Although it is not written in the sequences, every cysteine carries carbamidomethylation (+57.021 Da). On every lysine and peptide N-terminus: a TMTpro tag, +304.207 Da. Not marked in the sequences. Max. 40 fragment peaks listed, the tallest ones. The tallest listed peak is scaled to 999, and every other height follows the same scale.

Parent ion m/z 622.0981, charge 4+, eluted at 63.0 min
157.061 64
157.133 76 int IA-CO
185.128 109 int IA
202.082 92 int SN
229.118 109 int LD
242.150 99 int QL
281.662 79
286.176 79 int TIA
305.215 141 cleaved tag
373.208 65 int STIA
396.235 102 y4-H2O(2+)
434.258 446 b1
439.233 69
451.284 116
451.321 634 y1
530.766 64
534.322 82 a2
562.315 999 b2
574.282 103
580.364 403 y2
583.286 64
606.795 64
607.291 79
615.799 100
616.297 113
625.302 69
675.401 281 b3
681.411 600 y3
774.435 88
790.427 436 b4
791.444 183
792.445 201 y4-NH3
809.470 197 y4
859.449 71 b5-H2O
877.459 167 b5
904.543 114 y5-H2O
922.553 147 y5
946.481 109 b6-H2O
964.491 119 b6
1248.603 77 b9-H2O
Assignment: EQLDSSNSTIAILQTEK
Reliability: 99%
Mods: only the fixed ones | Explained intensity: 83% | Bonds covered: 11 of 16 | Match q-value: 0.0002 | Measured neutral mass: 2484.363 Da | Order taken from the database: N7-I12

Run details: Taxon: Homo sapiens. Recorded for this sample: material: cells. The peptides result from digestion with trypsin. Fragmentation was carried out by HCD.